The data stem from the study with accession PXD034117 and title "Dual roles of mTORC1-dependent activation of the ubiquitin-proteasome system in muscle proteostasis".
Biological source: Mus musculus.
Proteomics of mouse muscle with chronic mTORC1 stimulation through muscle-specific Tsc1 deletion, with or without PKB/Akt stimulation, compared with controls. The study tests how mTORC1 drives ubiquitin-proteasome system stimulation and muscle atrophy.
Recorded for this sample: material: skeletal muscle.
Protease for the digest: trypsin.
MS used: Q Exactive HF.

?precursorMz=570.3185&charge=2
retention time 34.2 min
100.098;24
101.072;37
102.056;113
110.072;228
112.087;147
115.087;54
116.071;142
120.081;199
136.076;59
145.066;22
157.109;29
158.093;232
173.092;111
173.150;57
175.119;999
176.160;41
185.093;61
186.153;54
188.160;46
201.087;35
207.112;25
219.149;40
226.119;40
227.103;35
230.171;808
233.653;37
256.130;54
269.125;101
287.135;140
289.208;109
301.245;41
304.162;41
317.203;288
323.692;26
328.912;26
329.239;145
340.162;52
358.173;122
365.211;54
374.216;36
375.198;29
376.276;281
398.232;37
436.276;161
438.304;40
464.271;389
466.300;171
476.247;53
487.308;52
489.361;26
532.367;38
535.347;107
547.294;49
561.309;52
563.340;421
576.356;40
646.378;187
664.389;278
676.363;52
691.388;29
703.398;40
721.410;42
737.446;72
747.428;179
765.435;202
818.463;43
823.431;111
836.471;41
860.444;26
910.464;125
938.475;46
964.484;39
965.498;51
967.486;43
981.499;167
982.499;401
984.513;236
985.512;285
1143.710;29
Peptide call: (tmt)-SFVTTAER
Conf.: very high, 99%
Mods: a TMT 6/10/11-plex tag on the N-terminus; Formula: C47[13C]4H83N12[15N]O16; Monoisotopic mass: 1138.6185 Da; Explained intensity: 59%; Cleavages seen: 7 of 7; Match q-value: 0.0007; Neutral mass: 1138.622 Da
Peak labels:
175.12 y1
230.17 intact tag
563.34 b3
464.27 b2
317.20 b1
664.39 b4
158.09 y1-NH3
765.44 b5
120.08 Imm-F
646.38 b4-H2O
747.43 b5-H2O
436.28 a2
112.09 Imm-R-NH3
287.14 y2-NH3
358.17 y3-NH3
102.06 Imm-E
173.09 internal-TA
823.43 y7
289.21 a1
535.35 a3
476.25 y4
561.31 precursor-H2O++
676.36 y6
818.46 b6-H2O
304.16 y2
836.47 b6
201.09 internal-AE
375.20 y3
157.11 y1-H2O